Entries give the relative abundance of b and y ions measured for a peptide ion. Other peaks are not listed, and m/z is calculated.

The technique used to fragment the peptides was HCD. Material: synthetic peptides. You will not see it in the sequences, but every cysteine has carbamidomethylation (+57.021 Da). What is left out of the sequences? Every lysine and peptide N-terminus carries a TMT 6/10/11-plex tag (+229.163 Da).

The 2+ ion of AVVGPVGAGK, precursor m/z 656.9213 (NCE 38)
301.207	75	b1
376.276	81	y1
400.276	100	b2
433.297	28	y2
499.344	62	b3
504.334	15	y3
556.366	41	b4
561.356	42	y4
752.487	13	b6
757.477	48	y6
814.498	78	y7
913.567	47	y8
1012.635	13	y9

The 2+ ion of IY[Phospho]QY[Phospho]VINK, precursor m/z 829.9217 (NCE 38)
343.254	100	b1
376.276	78	y1
490.319	82	y2
586.284	43	b2
603.403	54	y3
702.471	24	y4
714.343	30	b3
945.501	14	y5
957.372	27	b4
1056.441	24	b5
1073.559	3	y6
1169.525	14	b6
1283.568	12	b7
1316.589	11	y7

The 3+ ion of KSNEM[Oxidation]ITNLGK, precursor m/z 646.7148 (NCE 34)
294.218	5	b1++
337.734	5	b2++
376.276	22	y1
394.755	12	b3++
433.297	100	y2
459.276	59	b4++
532.794	71	b5++
546.381	39	y3
587.428	5	b1
589.336	41	b6++
639.860	37	b7++
660.424	56	y4
696.881	34	b8++
753.424	15	b9++
761.472	54	y5
781.934	2	b10++
874.556	12	y6
917.546	5	b4
1064.581	2	b5

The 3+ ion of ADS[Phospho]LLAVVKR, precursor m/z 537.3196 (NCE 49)
175.119	100	y1
266.692	4	y2++
301.207	27	b1
316.226	6	y3++
365.760	6	y4++
401.279	10	y5++
416.234	60	b2
457.821	11	y6++
514.363	5	y7++
532.377	4	y2
631.445	9	y3
730.514	8	y4
914.635	12	y6

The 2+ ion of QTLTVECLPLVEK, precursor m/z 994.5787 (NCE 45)
358.229	100	b1
376.276	61	y1
459.276	70	b2
505.318	26	y2
572.361	48	b3
604.387	17	y3
673.408	57	b4
717.471	4	y4
772.477	17	b5
814.524	20	y5
901.519	25	b6
1061.550	10	b7